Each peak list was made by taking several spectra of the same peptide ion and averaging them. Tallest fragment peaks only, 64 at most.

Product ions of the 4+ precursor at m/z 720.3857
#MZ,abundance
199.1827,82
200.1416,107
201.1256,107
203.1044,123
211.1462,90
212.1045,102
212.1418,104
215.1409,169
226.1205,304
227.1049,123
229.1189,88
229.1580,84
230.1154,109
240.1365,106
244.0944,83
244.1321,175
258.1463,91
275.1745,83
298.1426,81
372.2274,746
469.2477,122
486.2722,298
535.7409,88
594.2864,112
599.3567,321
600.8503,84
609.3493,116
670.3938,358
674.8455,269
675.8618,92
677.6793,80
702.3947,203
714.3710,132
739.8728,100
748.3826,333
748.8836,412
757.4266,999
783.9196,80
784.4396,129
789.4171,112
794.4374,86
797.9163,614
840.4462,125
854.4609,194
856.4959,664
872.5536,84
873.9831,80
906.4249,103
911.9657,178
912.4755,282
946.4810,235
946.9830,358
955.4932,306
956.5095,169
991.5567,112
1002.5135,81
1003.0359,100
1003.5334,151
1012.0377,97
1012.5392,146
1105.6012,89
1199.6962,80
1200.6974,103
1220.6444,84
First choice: KRFGQNFLNDQFVIDSIVSAINPQK
Assignment confidence: high
Lower-ranked matches: none found
Calculated mass: 2877.5137 Da
Backbone bonds with an ion: 15 of 24
Taxon: Escherichia coli
Stretches of unproven order: K1-L8, D10-Q11, Q24-K25
Fragment ions:
201.1256: int(SI)
212.1045: int(NP)
226.1205: int(PQ)
229.1189: int(ID)
244.0944: int(DQ)
258.1463: y(2)-NH3
275.1745: y(2)
372.2274: y(3)
469.2477: y(4)-NH3
486.2722: y(4)
599.3567: y(5)
670.3938: y(6)
674.8455: b(11)++
714.3710: b(6)-NH3
739.8728: b(12)-NH3++
748.3826: b(12)++
748.8836: b(12)++ isotope
757.4266: y(7)
797.9163: b(13)++
854.4609: b(14)++
856.4959: y(8)
911.9657: b(15)++
912.4755: b(15)++ isotope
946.4810: b(16)-H2O++
946.9830: b(16)-NH3++
955.4932: b(16)++
991.5567: b(8)
1003.0359: b(17)-H2O++
1003.5334: b(17)-H2O++ isotope
1012.0377: b(17)++
1012.5392: b(17)++ isotope
1105.6012: b(9)

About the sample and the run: Source species: Escherichia coli. MS2 fragmentation method: HCD.